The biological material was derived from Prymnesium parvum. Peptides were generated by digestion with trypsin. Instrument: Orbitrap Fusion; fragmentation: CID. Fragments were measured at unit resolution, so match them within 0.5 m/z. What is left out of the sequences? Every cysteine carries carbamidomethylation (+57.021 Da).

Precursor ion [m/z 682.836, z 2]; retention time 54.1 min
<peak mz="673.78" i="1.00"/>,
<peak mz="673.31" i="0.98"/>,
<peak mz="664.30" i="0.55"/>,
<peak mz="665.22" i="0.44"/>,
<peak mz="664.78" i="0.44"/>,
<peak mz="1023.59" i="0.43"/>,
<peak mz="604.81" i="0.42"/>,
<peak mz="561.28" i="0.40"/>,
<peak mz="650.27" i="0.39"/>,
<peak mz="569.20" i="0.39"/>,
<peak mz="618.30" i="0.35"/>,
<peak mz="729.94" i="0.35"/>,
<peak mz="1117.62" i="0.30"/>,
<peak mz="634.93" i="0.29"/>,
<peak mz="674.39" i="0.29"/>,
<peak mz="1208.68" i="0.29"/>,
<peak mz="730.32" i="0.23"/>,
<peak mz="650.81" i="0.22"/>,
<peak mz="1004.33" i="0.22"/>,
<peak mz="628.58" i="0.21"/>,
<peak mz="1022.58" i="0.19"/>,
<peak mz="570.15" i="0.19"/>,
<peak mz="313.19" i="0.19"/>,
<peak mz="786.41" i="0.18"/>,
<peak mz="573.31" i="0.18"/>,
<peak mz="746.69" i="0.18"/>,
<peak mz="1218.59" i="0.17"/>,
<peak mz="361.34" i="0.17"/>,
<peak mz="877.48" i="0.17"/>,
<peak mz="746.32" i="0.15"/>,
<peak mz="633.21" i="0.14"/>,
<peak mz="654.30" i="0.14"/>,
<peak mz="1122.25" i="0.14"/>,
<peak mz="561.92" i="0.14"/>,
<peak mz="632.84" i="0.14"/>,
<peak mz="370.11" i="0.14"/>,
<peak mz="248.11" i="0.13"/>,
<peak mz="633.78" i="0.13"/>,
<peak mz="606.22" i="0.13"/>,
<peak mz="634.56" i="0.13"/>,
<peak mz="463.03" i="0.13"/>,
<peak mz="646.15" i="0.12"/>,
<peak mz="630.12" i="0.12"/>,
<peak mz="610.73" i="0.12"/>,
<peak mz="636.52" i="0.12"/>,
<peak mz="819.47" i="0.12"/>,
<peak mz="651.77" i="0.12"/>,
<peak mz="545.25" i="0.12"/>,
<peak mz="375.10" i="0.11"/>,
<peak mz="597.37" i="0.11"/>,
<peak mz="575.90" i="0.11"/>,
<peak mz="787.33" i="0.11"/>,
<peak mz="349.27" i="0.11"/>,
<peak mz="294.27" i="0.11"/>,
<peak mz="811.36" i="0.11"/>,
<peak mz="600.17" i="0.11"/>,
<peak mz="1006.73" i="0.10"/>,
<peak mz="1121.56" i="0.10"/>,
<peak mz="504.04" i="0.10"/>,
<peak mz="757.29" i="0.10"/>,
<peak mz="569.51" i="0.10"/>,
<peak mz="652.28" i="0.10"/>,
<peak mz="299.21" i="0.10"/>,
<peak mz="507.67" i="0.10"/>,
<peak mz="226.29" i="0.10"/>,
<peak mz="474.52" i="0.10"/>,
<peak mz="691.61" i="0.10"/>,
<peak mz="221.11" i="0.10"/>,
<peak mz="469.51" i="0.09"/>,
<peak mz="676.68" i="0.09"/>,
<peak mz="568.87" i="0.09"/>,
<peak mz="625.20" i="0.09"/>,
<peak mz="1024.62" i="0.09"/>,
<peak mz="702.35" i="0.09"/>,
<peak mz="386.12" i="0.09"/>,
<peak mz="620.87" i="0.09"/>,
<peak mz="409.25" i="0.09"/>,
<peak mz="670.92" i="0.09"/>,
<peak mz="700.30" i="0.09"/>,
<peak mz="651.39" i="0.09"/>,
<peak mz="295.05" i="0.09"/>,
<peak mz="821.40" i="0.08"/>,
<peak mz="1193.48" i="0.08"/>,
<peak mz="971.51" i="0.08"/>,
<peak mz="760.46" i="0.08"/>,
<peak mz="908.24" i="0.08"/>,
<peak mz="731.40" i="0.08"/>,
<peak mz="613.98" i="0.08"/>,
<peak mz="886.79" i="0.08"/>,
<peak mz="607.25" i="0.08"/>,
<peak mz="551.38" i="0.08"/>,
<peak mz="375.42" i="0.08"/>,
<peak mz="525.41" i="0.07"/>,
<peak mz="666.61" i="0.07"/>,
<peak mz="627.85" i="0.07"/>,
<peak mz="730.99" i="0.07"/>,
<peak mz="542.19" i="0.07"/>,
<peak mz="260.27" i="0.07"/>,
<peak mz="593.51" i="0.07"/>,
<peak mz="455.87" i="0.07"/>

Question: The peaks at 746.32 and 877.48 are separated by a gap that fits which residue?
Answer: For a gap of 131.16, the match is methionine (M), with residue mass 131.04.

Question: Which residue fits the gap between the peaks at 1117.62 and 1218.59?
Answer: Taking the difference yields 100.97, in agreement with threonine (T), residue mass 101.05.

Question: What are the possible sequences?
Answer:
#1 GVSDEMKQELTK (confidence 99%)

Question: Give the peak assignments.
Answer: b3-H2O at 226.29, y2 at 248.11, y3 at 361.34, y9^2 at 561.28, y10^2 at 604.81, y5 at 618.30, precursor-H2O^2 at 673.78, b7-NH3 at 730.32, y6 at 746.32, y7 at 877.48, b9 at 1004.33, y8 at 1006.73, b10 at 1117.62, y9 at 1121.56, y10 at 1208.68, b11 at 1218.59